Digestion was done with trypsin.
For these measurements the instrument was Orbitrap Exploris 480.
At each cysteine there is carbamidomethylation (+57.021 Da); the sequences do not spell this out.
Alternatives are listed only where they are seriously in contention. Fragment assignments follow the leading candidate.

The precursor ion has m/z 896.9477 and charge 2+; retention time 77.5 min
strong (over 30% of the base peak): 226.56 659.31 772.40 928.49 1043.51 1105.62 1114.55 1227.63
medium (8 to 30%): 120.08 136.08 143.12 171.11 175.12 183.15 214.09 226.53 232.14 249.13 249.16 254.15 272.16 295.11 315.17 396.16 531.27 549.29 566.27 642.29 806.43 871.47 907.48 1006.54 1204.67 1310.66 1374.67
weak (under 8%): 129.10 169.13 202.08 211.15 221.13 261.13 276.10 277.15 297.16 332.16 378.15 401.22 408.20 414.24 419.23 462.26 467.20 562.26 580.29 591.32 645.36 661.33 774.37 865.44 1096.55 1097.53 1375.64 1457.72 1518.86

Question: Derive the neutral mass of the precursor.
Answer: The calculation (m/z − 1.00728) × 2 returns 1791.881 Da.

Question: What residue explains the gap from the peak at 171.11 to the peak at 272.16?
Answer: The two peaks differ by 101.05; this matches threonine (T), residue mass 101.05.

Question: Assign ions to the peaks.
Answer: y1 = 175.12, y2 = 232.14, y5 = 562.26, y6 = 659.31, y7 = 772.40, y8 = 871.47, y9 = 928.49, y10 = 1043.51, y11 = 1114.55, y12 = 1227.63, y13 = 1374.67, b2 = 171.11, b3 = 272.16, b4 = 419.23, b5 = 566.27, y6-NH3 = 642.29, y11-H2O = 1096.55, y11-NH3 = 1097.53, b3-H2O = 254.15, b4-H2O = 401.22, a2 = 143.12, internal LP-CO = 183.15, internal SN = 202.08, internal LP = 211.15, internal TF-CO = 221.13, internal TF = 249.13, internal M(ox)I = 261.13, internal FM(ox) = 295.11, internal M(ox)IA = 332.16, internal TFM(ox)-H2O = 378.15, internal TFM(ox) = 396.16, internal FM(ox)I = 408.20, imm F = 120.08

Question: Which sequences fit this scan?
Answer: AVTFM(ox)IADGVLPSNEGR
ID confidence: 0.99
Alternatives: none close

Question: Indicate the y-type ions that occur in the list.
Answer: y1, y2, y5, y6, y7, y8, y9, y10, y11, y12 and y13.

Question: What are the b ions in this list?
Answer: b2, b3, b4 and b5.

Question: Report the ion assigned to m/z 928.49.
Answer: The peak at m/z 928.49 comes from y9, that is, the last 9 residues (GVLPSNEGR), charge 1+.